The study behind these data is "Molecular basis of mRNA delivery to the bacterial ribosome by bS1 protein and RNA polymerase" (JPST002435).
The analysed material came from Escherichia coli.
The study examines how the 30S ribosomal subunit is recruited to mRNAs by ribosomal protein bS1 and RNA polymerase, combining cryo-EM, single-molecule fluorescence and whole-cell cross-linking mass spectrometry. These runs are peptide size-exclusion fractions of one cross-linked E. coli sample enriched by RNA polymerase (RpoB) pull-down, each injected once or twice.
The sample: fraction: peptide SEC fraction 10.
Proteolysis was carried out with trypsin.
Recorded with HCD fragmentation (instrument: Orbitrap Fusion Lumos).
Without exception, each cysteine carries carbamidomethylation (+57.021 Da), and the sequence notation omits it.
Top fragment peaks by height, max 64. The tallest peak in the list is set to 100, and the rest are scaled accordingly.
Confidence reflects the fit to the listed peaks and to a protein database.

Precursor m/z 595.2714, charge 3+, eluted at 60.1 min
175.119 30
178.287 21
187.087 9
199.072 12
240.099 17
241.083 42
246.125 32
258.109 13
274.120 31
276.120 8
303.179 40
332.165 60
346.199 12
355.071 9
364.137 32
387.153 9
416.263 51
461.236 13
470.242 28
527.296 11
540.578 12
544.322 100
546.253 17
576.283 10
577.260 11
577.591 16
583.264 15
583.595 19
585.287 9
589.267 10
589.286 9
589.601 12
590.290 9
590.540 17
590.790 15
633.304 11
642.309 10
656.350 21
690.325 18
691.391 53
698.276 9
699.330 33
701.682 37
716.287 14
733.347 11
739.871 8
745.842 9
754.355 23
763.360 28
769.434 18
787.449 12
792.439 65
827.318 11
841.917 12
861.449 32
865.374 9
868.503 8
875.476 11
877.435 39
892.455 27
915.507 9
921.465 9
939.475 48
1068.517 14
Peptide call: [+42.0106]-SEQNNTEM[+15.9949]TFQIQR (confident)
Modified residues: acetylation on the N-terminus and oxidation on M8
Molecular formula: C72H114N22O29S
Calculated monoisotopic mass: 1782.7843 Da
Precursor mass error: +4.5 ppm
Intensity explained: 56%
Source protein: Protein-export protein SecB (secB, P0AG88)
Location: 2-15
Species: Escherichia coli
Stretches of unproven order: S1-E2
Peak labels: 175.119 is y1, 240.099 is EQ-H2O internal, 241.083 is b2-H2O, 258.109 is EQ internal, 303.179 is y2, 346.199 is y5²⁺, 387.153 is b3, 416.263 is y3, 461.236 is y7-H2O²⁺, 470.242 is y7²⁺, 527.296 is y4-NH3, 544.322 is y4, 576.283 is y9-H2O²⁺, 585.287 is y9²⁺, 589.267 is parent-H2O³⁺, 589.601 is parent-NH3³⁺, 633.304 is y10-H2O²⁺, 642.309 is y10²⁺, 690.325 is y11-H2O²⁺, 691.391 is y5, 698.276 is b6-H2O, 699.330 is y11²⁺, 716.287 is b6, 754.355 is y12-H2O²⁺, 763.360 is y12²⁺, 792.439 is y6, 827.318 is b7-H2O, 875.476 is y7-CH4SO, 921.465 is y7-H2O, 939.475 is y7, 1068.517 is y8